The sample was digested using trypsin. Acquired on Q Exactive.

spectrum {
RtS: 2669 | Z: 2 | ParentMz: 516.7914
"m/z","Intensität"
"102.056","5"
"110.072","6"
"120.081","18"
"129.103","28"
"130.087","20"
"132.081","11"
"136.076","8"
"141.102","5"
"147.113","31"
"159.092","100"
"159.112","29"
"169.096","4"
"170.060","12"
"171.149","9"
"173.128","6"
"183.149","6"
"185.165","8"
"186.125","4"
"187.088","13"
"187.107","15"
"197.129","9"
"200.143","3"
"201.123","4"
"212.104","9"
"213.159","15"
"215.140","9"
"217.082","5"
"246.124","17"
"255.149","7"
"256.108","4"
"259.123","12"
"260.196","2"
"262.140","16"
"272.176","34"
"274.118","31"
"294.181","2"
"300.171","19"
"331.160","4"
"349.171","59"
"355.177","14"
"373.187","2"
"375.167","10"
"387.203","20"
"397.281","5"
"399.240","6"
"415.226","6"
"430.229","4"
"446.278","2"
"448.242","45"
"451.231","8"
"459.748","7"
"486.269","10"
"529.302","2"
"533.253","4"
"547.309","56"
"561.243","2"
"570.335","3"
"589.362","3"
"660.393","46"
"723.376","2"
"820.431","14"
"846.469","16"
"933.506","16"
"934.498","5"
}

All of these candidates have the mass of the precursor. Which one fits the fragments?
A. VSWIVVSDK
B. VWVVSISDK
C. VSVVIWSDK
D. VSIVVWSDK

Answer: A

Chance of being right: 99%
Fragment assignments: 159.092: imm W, 349.171: y3+, 547.309: y5+, 660.393: y6+, 448.242: y4+, 272.176: int. WI-CO, 274.118: int. SW, 147.113: y1+, 159.112: a2+, 129.103: y1-H2O+, 130.087: y1-NH3+, 387.203: int. SWI, 300.171: int. WI, 246.124: int. SW-CO, 262.140: y2+, 846.469: y7+, 933.506: y8+, 213.159: int. IV, 187.107: b2+, 355.177: b3-H2O+, 486.269: b4+, 185.165: int. IV-CO, 399.240: int. WIV, 415.226: y7-NH3++, 331.160: y3-H2O+, 169.096: b2-H2O+, 256.108: int. SW-H2O, 430.229: y4-H2O+, 373.187: b3+, 529.302: y5-H2O+